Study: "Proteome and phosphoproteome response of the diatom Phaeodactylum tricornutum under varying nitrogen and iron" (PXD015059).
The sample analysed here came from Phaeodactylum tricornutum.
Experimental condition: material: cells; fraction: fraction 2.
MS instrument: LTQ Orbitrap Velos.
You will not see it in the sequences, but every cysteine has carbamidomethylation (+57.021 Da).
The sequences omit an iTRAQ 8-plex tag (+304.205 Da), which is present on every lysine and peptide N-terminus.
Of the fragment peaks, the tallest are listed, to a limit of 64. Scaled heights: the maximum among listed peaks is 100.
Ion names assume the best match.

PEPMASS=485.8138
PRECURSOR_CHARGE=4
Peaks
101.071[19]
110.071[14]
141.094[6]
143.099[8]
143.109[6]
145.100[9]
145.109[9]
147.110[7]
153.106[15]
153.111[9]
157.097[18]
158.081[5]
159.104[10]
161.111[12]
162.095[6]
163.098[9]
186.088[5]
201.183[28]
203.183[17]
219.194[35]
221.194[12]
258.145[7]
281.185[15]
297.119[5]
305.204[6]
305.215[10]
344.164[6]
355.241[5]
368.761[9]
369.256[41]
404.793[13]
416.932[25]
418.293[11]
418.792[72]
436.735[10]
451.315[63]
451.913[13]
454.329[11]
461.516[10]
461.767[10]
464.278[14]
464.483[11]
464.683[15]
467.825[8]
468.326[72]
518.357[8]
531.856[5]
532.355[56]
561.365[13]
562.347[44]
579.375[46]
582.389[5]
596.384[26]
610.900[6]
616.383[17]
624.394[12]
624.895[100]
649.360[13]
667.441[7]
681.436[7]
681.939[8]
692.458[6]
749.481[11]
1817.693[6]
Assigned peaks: 451.32 y1+ +K | 579.38 y2+ +Q | 692.46 y3+ +L | 749.48 y4+ +G | 369.26 b1++ +K | 418.79 b2++ +V | 468.33 b3++ +V | 532.36 b4++ +Q | 596.38 b5++ +Q | 624.90 b6++ +G | 681.44 b7++ +L | 561.37 y2-H2O+ | 562.35 y2-NH3+ | 616.38 b6-NH3++ | 186.09 internal QG | 101.07 Q immonium | 305.22 cleaved tag | 681.94 b7++ iso1
Possible peptides: {"KVVQQGLQK": "99%"}
Formula: C66[13C]21H154N23[15N]3O22
Calculated mass: 1939.2347 Da
Error: -4.4 ppm
Share of listed intensity explained: 55%
Cleavages seen: 8 of 8